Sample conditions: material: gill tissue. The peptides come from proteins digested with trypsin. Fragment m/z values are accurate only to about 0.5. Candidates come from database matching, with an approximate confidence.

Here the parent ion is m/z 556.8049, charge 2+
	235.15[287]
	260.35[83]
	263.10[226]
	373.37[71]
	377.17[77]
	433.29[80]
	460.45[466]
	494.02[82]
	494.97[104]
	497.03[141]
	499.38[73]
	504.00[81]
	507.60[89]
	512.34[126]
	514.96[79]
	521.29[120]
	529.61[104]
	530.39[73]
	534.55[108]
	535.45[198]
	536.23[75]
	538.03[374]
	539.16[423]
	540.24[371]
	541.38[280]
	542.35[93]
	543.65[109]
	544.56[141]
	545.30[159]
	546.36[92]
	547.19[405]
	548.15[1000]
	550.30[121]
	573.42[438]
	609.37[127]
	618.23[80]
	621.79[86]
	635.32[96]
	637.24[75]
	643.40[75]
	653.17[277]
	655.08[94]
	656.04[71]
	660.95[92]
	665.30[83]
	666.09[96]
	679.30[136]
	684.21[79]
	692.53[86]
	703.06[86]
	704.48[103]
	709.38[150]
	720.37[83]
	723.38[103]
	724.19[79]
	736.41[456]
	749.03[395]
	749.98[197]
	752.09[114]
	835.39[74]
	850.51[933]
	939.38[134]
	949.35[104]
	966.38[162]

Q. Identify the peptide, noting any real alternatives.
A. DFNYLSILK, high

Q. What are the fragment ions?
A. y2 at 260.35, y3 at 373.37, y4 at 460.45, y5 at 573.42, y6 at 736.41, y7 at 850.51, y8 2+ at 499.38, b2 at 263.10, b3 at 377.17, b5 at 653.17, b8 at 966.38, b5-H2O at 635.32, b6-NH3 at 723.38, b7-H2O at 835.39, a2 at 235.15, p-H2O 2+ at 548.15

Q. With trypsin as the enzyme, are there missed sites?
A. Zero.

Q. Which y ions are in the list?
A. y2, y3, y4, y5, y6, y7 and y8.

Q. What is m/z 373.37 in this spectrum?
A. What appears at m/z 373.37 is y3, namely the last 3 residues (ILK), charge 1+.